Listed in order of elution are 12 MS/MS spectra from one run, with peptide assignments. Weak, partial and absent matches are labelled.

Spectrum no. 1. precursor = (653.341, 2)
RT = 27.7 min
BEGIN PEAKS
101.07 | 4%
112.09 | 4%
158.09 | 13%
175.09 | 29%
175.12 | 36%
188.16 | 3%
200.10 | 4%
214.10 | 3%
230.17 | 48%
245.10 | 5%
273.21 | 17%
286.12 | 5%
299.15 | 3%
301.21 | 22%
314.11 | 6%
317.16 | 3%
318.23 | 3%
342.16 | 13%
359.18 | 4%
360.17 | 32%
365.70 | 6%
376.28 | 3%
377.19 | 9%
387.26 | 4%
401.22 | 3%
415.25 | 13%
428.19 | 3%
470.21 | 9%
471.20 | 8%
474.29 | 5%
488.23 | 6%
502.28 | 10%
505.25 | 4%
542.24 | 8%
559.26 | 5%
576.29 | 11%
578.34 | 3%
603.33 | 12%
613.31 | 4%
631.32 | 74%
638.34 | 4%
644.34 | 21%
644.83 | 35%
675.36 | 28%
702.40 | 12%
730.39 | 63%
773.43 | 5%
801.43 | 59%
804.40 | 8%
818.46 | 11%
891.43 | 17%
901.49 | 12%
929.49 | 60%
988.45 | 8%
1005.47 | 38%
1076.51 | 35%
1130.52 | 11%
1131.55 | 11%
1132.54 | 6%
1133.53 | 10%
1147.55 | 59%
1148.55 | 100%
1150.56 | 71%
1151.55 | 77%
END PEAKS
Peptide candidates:
1. (tmt)-ANSEVAQW(ox)R	90%
Monoisotopic mass: 1304.6676 Da
Share of listed intensity explained: 58%
Bond coverage: 8 of 8
Assignments: 631.32 b4, 730.39 b5, 929.49 b7, 801.43 b6, 230.17 whole tag, 1005.47 y8, 175.12 y1, 644.83 precursor-NH3(2+), 360.17 y2-NH3, 675.36 y5, 301.21 b1, 644.34 precursor-H2O(2+), 273.21 a1, 891.43 y7, 158.09 y1-NH3, 415.25 b2, 603.33 a4, 901.49 a7, 702.40 a5, 576.29 y4, 502.28 b3, 377.19 y2, 804.40 y6, 988.45 y8-NH3, 488.23 y3-NH3, 773.43 a6, 559.26 y4-NH3, 474.29 a3, 101.07 Imm-Q, 112.09 Imm-R-NH3, 200.10 AQ internal, 359.18 y2-H2O, 505.25 y3, 387.26 a2, 613.31 b4-H2O

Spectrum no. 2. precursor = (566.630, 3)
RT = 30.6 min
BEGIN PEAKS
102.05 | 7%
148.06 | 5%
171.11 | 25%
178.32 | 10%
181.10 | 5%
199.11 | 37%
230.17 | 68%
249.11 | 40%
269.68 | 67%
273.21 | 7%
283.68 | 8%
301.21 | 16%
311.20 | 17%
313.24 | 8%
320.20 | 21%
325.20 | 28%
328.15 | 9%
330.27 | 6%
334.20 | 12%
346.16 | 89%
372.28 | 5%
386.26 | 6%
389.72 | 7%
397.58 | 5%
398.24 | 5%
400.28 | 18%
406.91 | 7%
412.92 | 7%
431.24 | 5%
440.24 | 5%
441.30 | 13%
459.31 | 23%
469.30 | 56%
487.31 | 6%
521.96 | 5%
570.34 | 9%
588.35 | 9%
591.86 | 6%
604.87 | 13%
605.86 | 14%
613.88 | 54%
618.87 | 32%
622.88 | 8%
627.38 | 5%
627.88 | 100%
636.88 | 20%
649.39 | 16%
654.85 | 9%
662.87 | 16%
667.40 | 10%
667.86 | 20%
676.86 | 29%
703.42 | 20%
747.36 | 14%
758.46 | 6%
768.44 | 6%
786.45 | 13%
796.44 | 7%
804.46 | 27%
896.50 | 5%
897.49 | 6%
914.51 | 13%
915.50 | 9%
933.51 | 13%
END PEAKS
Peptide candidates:
1. (tmt)-AVS(ph)PTETK(tmt)PTE	98%
Monoisotopic mass: 1696.8690 Da
Share of listed intensity explained: 61%
Bond coverage: 8 of 10
Protein match: Titin (Ttn, A2ASS6)
Taxon: Mus musculus
Termini: one end was not made by the enzyme
Assignments: 627.88 b8-H3PO4(2+), 346.16 y3, 230.17 whole tag, 469.30 b3-H3PO4, 249.11 y2, 199.11 PT internal, 676.86 b8(2+), 804.46 y5, 171.11 PT-CO internal, 459.31 TK(tmt) internal, 667.86 b8-H2O(2+), 703.42 y4, 400.28 b2, 301.21 b1, 747.36 b5-H2O, 441.30 TK(tmt)-H2O internal, 933.51 y6, 786.45 y5-H2O, 667.40 b5-H3PO4, 588.35 ETK(tmt) internal, 570.34 ETK(tmt)-H2O internal, 915.50 y6-H2O, 328.15 y3-H2O, 796.44 b6-H3PO4, 273.21 a1, 102.05 Imm-E, 897.49 b7-H3PO4, 148.06 y1, 372.28 a2, 181.10 PT-H2O internal

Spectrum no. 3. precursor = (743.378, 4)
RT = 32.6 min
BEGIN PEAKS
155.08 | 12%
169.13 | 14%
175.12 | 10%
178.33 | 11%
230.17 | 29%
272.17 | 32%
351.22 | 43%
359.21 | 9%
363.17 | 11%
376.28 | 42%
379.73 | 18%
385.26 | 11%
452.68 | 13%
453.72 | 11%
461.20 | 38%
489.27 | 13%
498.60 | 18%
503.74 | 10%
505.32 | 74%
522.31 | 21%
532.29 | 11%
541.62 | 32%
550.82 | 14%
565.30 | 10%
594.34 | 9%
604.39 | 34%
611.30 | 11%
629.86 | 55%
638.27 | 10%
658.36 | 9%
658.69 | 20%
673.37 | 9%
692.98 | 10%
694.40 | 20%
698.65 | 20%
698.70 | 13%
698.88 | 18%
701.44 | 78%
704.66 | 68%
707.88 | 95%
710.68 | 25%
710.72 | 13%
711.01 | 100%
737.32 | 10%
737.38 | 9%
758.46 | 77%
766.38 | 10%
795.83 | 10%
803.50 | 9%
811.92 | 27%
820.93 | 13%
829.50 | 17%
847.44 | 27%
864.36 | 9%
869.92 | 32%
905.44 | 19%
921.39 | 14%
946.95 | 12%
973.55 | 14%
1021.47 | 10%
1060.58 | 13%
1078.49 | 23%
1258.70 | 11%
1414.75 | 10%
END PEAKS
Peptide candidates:
1. (tmt)-SEK(tmt)PAQ(deam)SAS(ph)SPEATSGSAGPVEK(tmt)	90%
Monoisotopic mass: 2969.4839 Da
Share of listed intensity explained: 49%
Bond coverage: 14 of 22
Protein match: Histone-lysine N-methyltransferase NSD3 (Nsd3, Q6P2L6)
Taxon: Mus musculus
Assignments: 707.88 b10-H3PO4(2+), 701.44 y4, 758.46 y5, 505.32 y2, 629.86 b8(2+), 351.22 y4(2+), 376.28 y1, 604.39 y3, 869.92 b12(2+), 230.17 whole tag, 905.44 b13(2+), 379.73 y5(2+), 829.50 y6, 550.82 b6(2+), 973.55 y8, 1060.58 y9, 820.93 b12-H3PO4(2+), 946.95 b14-H2O(2+), 155.08 GP internal, 1258.70 b8, 1414.75 b10-H3PO4, 594.34 b7(2+), 803.50 b3

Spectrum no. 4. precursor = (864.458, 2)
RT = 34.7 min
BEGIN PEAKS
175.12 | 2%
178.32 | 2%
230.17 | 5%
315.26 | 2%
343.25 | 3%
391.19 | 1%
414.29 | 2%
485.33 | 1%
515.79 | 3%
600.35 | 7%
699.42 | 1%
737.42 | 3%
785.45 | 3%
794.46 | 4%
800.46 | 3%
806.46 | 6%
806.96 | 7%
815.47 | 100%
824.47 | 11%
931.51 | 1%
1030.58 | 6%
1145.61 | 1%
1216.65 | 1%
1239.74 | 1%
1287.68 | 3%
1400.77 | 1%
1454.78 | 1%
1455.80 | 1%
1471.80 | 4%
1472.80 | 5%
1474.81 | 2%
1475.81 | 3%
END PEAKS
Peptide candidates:
1. (tmt)-LAADVGK(tmt)GSS(ph)Q(deam)R	75%
2. other	25%
Assignments: 815.47 precursor-H3PO4(2+), 600.35 b4, 1030.58 y8-H3PO4, 230.17 whole tag, 1287.68 y11-H3PO4, 343.25 b1, 515.79 y8-H3PO4(2+), 175.12 y1, 414.29 b2, 315.26 a1, 1216.65 y10-H3PO4, 1239.74 b9-H2O, 1145.61 y9-H3PO4, 931.51 y7-H3PO4, 485.33 b3, 699.42 b5

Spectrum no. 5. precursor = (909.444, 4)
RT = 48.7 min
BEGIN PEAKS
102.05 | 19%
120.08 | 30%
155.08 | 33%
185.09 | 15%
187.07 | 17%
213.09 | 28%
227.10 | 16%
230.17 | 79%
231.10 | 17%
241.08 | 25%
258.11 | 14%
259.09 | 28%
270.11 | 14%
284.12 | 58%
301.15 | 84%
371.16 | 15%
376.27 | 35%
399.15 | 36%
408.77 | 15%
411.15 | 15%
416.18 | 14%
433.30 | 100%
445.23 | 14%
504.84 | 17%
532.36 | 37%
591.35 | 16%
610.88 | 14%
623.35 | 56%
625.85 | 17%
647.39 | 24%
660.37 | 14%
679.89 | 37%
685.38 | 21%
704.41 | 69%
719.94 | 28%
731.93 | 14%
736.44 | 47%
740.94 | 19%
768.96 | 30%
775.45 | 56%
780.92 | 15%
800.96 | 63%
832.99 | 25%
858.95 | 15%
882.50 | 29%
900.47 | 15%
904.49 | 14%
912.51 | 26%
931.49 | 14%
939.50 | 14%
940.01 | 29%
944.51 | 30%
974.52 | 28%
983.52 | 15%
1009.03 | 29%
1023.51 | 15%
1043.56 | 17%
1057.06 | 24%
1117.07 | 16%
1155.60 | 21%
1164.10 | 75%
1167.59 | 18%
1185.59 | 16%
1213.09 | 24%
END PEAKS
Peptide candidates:
1. (tmt)-TK(tmt)QPANM(ox)ILETGQ(deam)ES(ph)ETTSEEAGDVGK(tmt)	75%
2. other	25%
Assignments: 433.30 y2, 230.17 whole tag, 704.41 y5, 800.96 b10(2+), 775.45 y6, 623.35 b7(2+), 736.44 b9(2+), 679.89 b8(2+), 532.36 y3, 376.27 y1, 944.51 b13(2+), 1009.03 b14(2+), 647.39 y4, 102.05 Imm-E, 408.77 b3(2+), 258.11 EAG internal, 904.49 y7

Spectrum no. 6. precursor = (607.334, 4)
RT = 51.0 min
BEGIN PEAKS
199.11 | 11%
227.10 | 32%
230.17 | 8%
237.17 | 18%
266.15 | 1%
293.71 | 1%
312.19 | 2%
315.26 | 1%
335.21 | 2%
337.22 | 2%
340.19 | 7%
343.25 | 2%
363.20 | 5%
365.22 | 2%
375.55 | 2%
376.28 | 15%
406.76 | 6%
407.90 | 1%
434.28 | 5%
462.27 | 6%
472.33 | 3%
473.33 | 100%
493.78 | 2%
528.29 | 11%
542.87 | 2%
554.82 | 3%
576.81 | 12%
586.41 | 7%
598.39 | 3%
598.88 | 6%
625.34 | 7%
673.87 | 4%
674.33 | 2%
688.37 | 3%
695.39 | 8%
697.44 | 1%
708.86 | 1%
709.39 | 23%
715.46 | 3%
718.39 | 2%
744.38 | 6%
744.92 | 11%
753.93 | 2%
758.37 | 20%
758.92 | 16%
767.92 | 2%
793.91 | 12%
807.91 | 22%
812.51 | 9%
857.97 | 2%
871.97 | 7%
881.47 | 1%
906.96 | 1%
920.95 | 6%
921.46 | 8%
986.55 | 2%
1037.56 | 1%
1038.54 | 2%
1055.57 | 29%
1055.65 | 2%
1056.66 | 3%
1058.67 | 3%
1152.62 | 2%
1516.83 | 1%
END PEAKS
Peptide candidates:
1. (tmt)-ITQREES(ph)PPPAVPEIPK(tmt)	99%
Monoisotopic mass: 2425.3024 Da
Share of listed intensity explained: 82%
Bond coverage: 9 of 16
Protein match: Titin (Ttn, A2ASS6)
Taxon: Mus musculus
Termini: one end was not made by the enzyme
Assignments: 473.33 y2, 227.10 PE internal, 1055.57 b7-H3PO4, 709.39 b11-H3PO4(2+), 807.91 b12(2+), 758.37 b11(2+), 237.17 y2(2+), 758.92 b12-H3PO4(2+), 376.28 y1, 576.81 b8-H3PO4(2+), 528.29 b7-H3PO4(2+), 199.11 PE-CO internal, 812.51 y5, 921.46 b14(2+) isotope, 230.17 whole tag, 340.19 PEI internal, 586.41 y3, 871.97 b14-H3PO4(2+), 625.34 b9-H3PO4(2+), 920.95 b14(2+), 462.27 PPPAV internal, 406.76 y5(2+), 363.20 PPPA internal, 673.87 b10-H3PO4(2+), 715.46 y4, 343.25 b1, 365.22 PPAV internal, 986.55 b6, 674.33 b9(2+), 493.78 b6(2+), 1152.62 b8-H3PO4, 697.44 y4-H2O, 266.15 PPA internal, 293.71 y3(2+), 1516.83 b12-H3PO4, 315.26 a1

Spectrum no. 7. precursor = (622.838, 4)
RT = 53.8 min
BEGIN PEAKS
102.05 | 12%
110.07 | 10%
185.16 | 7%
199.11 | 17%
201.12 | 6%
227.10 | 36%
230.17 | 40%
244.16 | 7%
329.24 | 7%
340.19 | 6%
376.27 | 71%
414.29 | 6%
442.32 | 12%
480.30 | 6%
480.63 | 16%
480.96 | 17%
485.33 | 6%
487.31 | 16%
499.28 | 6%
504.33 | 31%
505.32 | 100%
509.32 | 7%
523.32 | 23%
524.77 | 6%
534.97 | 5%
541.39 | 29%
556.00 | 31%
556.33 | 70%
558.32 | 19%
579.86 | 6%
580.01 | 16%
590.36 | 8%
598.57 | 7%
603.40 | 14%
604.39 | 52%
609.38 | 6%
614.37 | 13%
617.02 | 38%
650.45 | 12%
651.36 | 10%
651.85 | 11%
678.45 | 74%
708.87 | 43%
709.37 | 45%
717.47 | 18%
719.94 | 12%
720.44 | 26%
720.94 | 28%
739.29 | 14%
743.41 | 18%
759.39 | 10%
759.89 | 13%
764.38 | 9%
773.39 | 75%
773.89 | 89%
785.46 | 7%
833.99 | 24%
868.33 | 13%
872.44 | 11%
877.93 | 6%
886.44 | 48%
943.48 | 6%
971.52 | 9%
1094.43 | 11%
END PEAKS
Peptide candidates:
1. (tmt)-VLVHPPQDGEDEPELVQ(deam)K(tmt)	95%
Monoisotopic mass: 2487.3263 Da
Share of listed intensity explained: 60%
Bond coverage: 12 of 17
Protein match: ATP-dependent Clp protease proteolytic subunit, mitochondrial (Clpp, O88696)
Taxon: Mus musculus
Assignments: 505.32 y2, 773.89 b12(2+) isotope, 773.39 b12(2+), 678.45 b4, 376.27 y1, 604.39 y3, 886.44 b14(2+), 709.37 b11(2+) isotope, 708.87 b11(2+), 230.17 whole tag, 227.10 EP internal, 541.39 b3, 558.32 b8(2+), 717.47 y4, 199.11 EP-CO internal, 487.31 y2-H2O, 102.05 Imm-E, 442.32 b2, 650.45 a4, 651.85 b10(2+) isotope, 110.07 Imm-H, 651.36 b10(2+), 764.38 b12-H2O(2+), 329.24 b1, 340.19 PEL internal

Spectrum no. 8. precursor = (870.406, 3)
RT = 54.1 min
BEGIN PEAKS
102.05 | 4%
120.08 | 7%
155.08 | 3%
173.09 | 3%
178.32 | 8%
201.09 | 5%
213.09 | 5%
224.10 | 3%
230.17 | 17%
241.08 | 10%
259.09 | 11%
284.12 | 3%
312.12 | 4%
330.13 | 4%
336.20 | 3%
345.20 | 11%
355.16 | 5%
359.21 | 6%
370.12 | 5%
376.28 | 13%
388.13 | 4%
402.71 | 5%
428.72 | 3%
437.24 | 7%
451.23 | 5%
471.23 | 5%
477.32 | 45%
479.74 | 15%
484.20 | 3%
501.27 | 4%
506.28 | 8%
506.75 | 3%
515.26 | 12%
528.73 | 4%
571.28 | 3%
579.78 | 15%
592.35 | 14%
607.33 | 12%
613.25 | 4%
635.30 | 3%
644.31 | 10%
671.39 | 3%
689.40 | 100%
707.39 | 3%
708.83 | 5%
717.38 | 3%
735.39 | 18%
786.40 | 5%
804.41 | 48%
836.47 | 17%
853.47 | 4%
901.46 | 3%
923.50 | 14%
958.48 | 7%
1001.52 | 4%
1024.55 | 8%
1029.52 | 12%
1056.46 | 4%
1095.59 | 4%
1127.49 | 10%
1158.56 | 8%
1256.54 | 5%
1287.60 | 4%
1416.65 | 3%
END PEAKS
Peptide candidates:
1. (tmt)-Q(deam)FT(ph)QSPGAEEEATSFPDTK(tmt)	90%
Monoisotopic mass: 2608.1988 Da
Share of listed intensity explained: 74%
Bond coverage: 13 of 18
Protein match: Synemin (Synm, Q70IV5)
Taxon: Mus musculus
Assignments: 689.40 y4, 804.41 b5-H3PO4, 477.32 y2, 836.47 y5, 230.17 whole tag, 592.35 y3, 923.50 y6, 376.28 y1, 1029.52 b8-H3PO4, 259.09 EE internal, 345.20 y4(2+), 1127.49 b8, 241.08 EE-H2O internal, 1024.55 y7, 1158.56 b9-H3PO4, 506.28 b2, 958.48 b7-H3PO4, 120.08 Imm-F, 359.21 b1, 355.16 PGAE internal, 370.12 EEE-H2O internal, 201.09 AE internal, 1256.54 b9, 213.09 PD internal, 1056.46 b7, 330.13 AEE internal, 388.13 EEE internal, 102.05 Imm-E, 1095.59 y8, 1287.60 b10-H3PO4, 613.25 PGAEEE internal, 312.12 AEE-H2O internal, 484.20 PGAEE internal, 671.39 y4-H2O, 173.09 AT internal, 155.08 PG internal, 1416.65 b11-H3PO4, 336.20 y4-H2O(2+), 901.46 b6-H3PO4, 717.38 b4-H3PO4

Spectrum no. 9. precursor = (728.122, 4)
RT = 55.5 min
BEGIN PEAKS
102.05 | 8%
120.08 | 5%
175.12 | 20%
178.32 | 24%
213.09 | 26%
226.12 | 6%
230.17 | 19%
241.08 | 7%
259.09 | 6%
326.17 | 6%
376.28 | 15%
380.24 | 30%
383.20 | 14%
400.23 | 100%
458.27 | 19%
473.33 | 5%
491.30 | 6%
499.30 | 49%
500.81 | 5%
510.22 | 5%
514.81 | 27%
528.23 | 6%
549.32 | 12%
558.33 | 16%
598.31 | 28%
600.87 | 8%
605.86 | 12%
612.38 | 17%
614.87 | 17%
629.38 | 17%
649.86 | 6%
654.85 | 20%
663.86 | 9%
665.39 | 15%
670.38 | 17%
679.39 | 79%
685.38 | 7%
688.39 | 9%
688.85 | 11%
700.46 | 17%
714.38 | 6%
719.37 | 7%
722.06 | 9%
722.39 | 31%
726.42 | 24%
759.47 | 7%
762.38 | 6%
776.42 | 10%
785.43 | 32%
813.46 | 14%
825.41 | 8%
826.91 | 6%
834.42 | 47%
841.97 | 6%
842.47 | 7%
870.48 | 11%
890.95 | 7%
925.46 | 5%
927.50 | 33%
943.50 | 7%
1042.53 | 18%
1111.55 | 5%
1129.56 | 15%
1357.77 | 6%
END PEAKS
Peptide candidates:
1. (tmt)-GK(tmt)DS(ph)SISLEPDLSN(deam)GGSNIVPQR	90%
Monoisotopic mass: 2908.4585 Da
Share of listed intensity explained: 72%
Bond coverage: 13 of 22
Protein match: Cardiomyopathy-associated protein 5 (Cmya5, Q70KF4)
Taxon: Mus musculus
Assignments: 400.23 y3, 679.39 b9-H3PO4(2+), 499.30 y4, 834.42 b11(2+), 927.50 y9, 785.43 b11-H3PO4(2+), 380.24 b3(2+), 598.31 b7-H2O(2+), 514.81 b6-H3PO4(2+), 213.09 PD internal, 726.42 y6, 175.12 y1, 654.85 b8-H2O(2+), 458.27 b5-H3PO4(2+), 230.17 whole tag, 1042.53 y10, 614.87 b8-H3PO4(2+), 612.38 y5, 558.33 b7-H3PO4(2+), 1129.56 y11, 383.20 y3-NH3, 813.46 y7, 870.48 y8, 663.86 b8(2+), 825.41 b11-H2O(2+), 102.05 Imm-E, 759.47 b3, 890.95 b12(2+), 842.47 b12-H3PO4(2+) isotope, 719.37 b9-H2O(2+), 326.17 PDL internal, 226.12 PQ internal, 528.23 PDLSN(deam) internal, 1357.77 b9-H3PO4, 841.97 b12-H3PO4(2+), 1111.55 y11-H2O

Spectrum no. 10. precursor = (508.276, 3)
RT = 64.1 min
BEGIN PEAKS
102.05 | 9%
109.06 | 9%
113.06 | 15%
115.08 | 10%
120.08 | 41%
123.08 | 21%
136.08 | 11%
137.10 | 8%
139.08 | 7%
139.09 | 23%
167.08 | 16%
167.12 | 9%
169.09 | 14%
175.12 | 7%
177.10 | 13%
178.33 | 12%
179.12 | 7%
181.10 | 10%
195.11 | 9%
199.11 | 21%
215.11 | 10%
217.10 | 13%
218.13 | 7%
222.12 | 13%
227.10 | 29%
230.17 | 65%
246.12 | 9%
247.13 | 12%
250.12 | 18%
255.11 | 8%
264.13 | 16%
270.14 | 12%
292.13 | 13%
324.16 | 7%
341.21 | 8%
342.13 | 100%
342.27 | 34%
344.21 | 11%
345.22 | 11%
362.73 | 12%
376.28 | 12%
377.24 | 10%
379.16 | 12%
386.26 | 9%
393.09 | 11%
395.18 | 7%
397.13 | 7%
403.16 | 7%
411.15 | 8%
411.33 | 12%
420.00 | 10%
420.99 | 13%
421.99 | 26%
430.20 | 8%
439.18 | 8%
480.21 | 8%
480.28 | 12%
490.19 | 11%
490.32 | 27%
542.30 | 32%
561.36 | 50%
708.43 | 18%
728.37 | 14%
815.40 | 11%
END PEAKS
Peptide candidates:
1. (tmt)-FIAFSGEGQS(-h2o)LR	85%
2. other	15%
Monoisotopic mass: 1521.8143 Da
Share of listed intensity explained: 30%
Bond coverage: 8 of 11
Protein match: Ubiquitin recognition factor in ER-associated degradation protein 1 (Ufd1, P70362)
Taxon: Mus musculus
Assignments: 230.17 whole tag, 561.36 b3, 120.08 Imm-F, 542.30 y5, 490.32 b2, 708.43 b4, 728.37 y7, 292.13 FSG internal, 815.40 y8, 377.24 b1, 102.05 Imm-E, 179.12 y3(2+), 175.12 y1

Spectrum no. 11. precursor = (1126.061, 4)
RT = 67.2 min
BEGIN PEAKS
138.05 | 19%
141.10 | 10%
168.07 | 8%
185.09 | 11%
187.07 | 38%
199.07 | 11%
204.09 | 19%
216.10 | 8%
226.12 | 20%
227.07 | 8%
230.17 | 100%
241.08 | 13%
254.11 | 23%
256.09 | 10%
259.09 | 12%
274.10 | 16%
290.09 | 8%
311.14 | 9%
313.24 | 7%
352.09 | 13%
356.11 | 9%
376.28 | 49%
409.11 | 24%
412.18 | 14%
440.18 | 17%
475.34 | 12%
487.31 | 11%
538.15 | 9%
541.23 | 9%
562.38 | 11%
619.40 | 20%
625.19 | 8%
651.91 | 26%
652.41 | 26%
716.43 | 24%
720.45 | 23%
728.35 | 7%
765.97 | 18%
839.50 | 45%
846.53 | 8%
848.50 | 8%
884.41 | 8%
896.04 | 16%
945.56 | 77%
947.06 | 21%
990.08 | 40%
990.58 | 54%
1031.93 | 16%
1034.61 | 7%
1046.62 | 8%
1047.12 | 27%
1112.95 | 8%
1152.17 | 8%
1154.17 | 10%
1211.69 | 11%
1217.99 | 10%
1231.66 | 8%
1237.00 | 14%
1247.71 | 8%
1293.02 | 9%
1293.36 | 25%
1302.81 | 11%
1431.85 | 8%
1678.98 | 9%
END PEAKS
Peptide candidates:
1. (tmt)-GTRGISFVLSALVFNLLPIVFEMM(ox)LVS(ph)S(ph)VLY(ph)Y(ph)K(tmt)	30%
2. (tmt)-GTRGISFVLSALVFNLLPIVFEM(ox)MLVS(ph)S(ph)VLY(ph)Y(ph)K(tmt)	25%
3. other	45%
These differ only in where the modification sits.
Assignments, taking the likeliest candidate: 230.17 whole tag, 376.28 y1, 839.50 b14(2+), 716.43 b12(2+), 765.97 b13(2+), 1431.85 b12

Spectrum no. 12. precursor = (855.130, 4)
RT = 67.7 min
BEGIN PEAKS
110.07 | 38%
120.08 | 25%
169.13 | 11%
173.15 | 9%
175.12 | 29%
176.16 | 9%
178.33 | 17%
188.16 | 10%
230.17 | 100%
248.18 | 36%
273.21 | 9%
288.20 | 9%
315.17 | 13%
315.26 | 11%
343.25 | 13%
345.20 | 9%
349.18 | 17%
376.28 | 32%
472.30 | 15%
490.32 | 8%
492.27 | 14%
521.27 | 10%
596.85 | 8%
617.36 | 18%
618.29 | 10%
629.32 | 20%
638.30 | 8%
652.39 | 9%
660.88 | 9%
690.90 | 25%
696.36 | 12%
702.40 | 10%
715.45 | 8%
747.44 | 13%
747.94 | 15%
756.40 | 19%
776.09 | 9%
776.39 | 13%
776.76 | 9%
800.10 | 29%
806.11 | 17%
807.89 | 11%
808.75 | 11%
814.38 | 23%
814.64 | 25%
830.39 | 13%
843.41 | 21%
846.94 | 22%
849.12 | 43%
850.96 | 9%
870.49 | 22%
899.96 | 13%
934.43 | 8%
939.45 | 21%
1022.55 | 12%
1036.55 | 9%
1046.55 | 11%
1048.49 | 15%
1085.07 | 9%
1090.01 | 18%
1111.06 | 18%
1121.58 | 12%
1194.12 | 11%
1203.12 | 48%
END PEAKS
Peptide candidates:
1. (tmt)-DFHFYHM(ox)DLY(ph)DSEDRLQLFPGDSSR at M+2	70%
2. (tmt)-DFHFYHM(ox)DLYDS(ph)EDRLQLFPGDSSR at M+2	10%
3. other	20%
These differ only in where the modification sits.
Assignments, taking the likeliest candidate: 230.17 whole tag, 110.07 Imm-H, 175.12 y1, 120.08 Imm-F, 939.45 b5, 629.32 b3, 349.18 y3, 492.27 b2, 776.39 b4, 315.17 b3(2+), 618.29 y6, 345.20 b1

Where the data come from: Taxon: Mus musculus. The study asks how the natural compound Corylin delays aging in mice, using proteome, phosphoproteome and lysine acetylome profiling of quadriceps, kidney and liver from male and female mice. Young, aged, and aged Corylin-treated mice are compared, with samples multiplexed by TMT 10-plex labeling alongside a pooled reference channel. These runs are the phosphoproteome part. Tissue proteins extracted, trypsin digested, TMT 10-plex labeled and pooled; acetyl-lysine immunoaffinity enrichment, then TiO2 phosphopeptide enrichment of flow-through; 2D nanoLC-MS/MS on Dionex UltiMate 3000 with Orbitrap Fusion Lumos, MS2 quantification. Conditions of this sample: strain: C57BL/6J; material: quadriceps muscle; extract: TiO2 phosphopeptide enrichment (acetyl-lysine flow-through); sex: female; mixed groups: young, aged, aged + Corylin, pooled reference. Protease: trypsin. Data were collected on Orbitrap Fusion Lumos.